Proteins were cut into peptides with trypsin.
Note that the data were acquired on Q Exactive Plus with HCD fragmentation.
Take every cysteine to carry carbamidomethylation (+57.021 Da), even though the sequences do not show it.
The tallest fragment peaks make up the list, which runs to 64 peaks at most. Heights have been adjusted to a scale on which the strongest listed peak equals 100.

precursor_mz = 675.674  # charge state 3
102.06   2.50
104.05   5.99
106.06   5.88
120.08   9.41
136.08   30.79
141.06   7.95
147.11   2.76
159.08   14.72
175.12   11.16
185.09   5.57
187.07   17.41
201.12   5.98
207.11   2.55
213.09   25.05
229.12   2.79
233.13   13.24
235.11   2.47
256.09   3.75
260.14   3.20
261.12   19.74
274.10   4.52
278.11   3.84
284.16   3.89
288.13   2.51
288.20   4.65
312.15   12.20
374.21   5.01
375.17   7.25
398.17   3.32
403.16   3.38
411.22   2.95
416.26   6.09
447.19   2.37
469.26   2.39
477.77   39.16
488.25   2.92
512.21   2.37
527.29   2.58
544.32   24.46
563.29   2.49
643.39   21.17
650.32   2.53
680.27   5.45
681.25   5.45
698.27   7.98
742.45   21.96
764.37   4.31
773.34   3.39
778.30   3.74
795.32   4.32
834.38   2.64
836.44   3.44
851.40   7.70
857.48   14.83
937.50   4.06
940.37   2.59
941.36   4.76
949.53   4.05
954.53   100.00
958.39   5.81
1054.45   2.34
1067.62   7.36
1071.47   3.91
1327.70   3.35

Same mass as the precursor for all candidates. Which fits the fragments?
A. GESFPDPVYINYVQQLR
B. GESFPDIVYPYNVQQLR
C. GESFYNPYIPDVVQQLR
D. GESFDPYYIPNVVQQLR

Final answer: C, GESFYNPYIPDVVQQLR.

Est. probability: 0.99
Matched peaks: 102.06 E immonium; 120.08 F immonium; 136.08 Y immonium; 159.08 a2; 175.12 y1; 185.09 PD-CO internal; 187.07 b2; 207.11 SF-CO internal; 213.09 PD internal; 233.13 PY-CO internal; 235.11 SF internal; 256.09 b3-H2O; 261.12 PY internal; 274.10 b3; 278.11 YN internal; 288.20 y2; 312.15 PDV internal; 374.21 PYI internal; 375.17 YNP internal; 398.17 SFY internal; 403.16 b4-H2O; 411.22 PDVV internal; 416.26 y3; 469.26 y8-NH3++; 477.77 y8++; 488.25 NPYI internal; 512.21 SFYN internal; 527.29 y4-NH3; 544.32 y4; 643.39 y5; 680.27 b6-H2O; 681.25 b6-NH3; 698.27 b6; 742.45 y6; 778.30 b7-NH3; 795.32 b7; 857.48 y7; 937.50 y8-NH3; 940.37 b8-H2O; 941.36 b8-NH3; 954.53 y8; 958.39 b8; 1054.45 b9-NH3; 1067.62 y9; 1071.47 b9